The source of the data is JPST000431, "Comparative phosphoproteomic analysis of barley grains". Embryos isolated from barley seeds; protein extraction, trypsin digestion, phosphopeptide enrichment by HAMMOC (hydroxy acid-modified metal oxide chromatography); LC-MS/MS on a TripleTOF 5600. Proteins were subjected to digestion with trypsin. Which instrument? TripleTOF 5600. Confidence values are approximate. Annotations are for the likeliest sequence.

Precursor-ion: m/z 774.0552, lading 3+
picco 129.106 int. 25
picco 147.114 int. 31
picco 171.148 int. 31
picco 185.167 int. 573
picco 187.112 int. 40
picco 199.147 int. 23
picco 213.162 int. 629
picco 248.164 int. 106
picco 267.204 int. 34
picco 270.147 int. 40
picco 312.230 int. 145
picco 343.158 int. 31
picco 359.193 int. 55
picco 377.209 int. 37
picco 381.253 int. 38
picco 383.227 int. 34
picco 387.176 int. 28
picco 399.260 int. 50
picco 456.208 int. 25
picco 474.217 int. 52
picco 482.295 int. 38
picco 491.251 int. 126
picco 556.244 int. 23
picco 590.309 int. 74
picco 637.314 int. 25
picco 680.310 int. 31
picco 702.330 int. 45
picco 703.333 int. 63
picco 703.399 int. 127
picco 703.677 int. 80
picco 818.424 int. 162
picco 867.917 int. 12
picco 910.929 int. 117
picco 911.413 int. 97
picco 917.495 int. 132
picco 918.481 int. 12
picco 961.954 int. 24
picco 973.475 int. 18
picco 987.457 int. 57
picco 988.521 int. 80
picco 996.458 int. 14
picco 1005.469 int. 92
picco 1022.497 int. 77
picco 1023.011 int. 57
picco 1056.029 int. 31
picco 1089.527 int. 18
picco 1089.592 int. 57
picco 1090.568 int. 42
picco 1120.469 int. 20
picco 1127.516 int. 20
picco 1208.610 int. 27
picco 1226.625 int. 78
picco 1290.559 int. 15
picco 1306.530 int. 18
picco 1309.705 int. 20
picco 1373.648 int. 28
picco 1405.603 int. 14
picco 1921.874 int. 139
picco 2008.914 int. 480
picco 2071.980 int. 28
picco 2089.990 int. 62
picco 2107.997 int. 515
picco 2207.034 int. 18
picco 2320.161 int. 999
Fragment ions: 147.114 is y1+, 185.167 is a2+, 213.162 is b2+, 248.164 is y2+, 312.230 is b3+, 359.193 is y3-H2O+, 377.209 is y3+, 381.253 is b4-H2O+, 399.260 is b4+, 474.217 is y4-NH3+, 482.295 is b5-H2O+, 491.251 is y4+, 590.309 is y5+, 702.330 is b13++, 703.333 is y19+++, 703.399 is y6+, 818.424 is y7+, 910.929 is y16++, 917.495 is y8+, 988.521 is y9+, 996.458 is y18-NH3++, 1089.592 is y10+, 1208.610 is y11-H2O+, 1226.625 is y11+, 1373.648 is y12+, 1921.874 is y17+, 2008.914 is y18+, 2089.990 is y19-H2O+, 2107.997 is y19+, 2207.034 is y20+, 2320.161 is parent+
Shortlist:
1. LVVSTSC[+57.0215]SLM[+15.9949]HTAVDLVNETK, secure
Calculated monoisotopic mass: 2319.1450 Da
Error: -0.5 ppm
Share of listed intensity explained: 82%
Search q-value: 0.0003
Precursor neutral mass: 2319.144 Da